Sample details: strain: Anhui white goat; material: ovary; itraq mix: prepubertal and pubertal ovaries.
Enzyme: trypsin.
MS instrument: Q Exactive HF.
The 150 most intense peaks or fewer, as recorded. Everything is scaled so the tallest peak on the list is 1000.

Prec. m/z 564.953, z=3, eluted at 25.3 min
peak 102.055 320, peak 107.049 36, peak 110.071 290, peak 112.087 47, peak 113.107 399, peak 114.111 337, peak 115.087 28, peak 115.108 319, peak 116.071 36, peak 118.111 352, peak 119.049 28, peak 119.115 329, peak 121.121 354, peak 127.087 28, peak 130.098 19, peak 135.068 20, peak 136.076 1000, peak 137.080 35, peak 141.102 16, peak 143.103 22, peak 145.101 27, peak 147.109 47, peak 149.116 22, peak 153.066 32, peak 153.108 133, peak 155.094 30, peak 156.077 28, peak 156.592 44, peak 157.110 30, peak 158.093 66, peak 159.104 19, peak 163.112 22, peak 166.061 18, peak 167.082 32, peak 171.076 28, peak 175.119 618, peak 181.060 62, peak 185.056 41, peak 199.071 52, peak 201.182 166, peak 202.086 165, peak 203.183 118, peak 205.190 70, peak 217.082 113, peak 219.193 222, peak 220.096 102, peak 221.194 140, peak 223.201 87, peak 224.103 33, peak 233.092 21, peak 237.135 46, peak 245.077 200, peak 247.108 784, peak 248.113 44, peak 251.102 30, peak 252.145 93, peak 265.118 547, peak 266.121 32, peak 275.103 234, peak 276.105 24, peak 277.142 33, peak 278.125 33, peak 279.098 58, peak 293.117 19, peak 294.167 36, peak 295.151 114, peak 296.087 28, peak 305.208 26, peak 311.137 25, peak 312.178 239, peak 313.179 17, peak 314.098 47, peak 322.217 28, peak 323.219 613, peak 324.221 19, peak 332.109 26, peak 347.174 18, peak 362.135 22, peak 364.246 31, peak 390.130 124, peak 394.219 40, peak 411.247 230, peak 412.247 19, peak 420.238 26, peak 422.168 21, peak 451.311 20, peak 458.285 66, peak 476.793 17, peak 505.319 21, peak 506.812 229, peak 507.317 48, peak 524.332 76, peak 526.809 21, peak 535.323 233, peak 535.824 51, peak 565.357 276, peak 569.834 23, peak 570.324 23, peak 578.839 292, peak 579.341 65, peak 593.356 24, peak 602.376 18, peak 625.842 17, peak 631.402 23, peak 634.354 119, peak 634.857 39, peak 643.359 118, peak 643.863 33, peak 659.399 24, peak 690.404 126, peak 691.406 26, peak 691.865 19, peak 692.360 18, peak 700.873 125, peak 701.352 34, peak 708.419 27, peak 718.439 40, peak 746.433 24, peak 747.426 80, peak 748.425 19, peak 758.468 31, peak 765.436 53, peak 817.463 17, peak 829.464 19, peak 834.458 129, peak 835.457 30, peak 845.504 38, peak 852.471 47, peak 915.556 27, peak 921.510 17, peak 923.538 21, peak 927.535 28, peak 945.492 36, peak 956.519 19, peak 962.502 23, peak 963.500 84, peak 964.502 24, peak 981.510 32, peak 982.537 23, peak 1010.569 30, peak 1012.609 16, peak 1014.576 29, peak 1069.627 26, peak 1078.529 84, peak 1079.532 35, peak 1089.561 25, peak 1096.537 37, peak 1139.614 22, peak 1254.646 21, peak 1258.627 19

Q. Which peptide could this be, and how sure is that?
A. {"(itraq8)-EYDESGPSIVHR": "99%"}

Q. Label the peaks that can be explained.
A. 102.06 is immonium E, 110.07 is immonium H, 112.09 is immonium R-NH3, 113.11 is reporter ion, 114.11 is reporter ion, 115.11 is reporter ion, 118.11 is reporter ion, 119.12 is reporter ion, 121.12 is reporter ion, 136.08 is immonium Y, 137.08 is immonium Y isotope, 156.59 is y2++, 157.11 is y1-H2O+, 158.09 is y1-NH3+, 175.12 is y1+, 294.17 is y2-H2O+, 295.15 is y2-NH3+, 312.18 is y2+, 313.18 is y2+ isotope, 314.10 is int. DES-H2O, 332.11 is int. DES, 394.22 is y3-NH3+, 411.25 is y3+, 412.25 is y3+ isotope, 524.33 is y4+, 593.36 is y5-H2O+, 690.40 is y6-H2O+, 691.41 is y6-H2O+ isotope, 708.42 is y6+, 747.43 is y7-H2O+, 748.43 is y7-H2O+ isotope, 765.44 is y7+, 834.46 is y8-H2O+, 835.46 is y8-H2O+ isotope, 852.47 is y8+, 963.50 is y9-H2O+, 964.50 is y9-H2O+ isotope, 981.51 is y9+, 1078.53 is y10-H2O+, 1079.53 is y10-H2O+ isotope, 1096.54 is y10+

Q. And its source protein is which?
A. Uncharacterized protein (A0A8C2S7T3), residues 381 to 392; number of other genes with the same peptide: 5.

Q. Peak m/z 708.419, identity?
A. The ion at m/z 708.419 is y6+, corresponding to the last 6 residues (PSIVHR), charge 1+.

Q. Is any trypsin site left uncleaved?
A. Missed sites: 0.

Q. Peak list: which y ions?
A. y1, y2, y3, y4, y6, y7, y8, y9 and y10.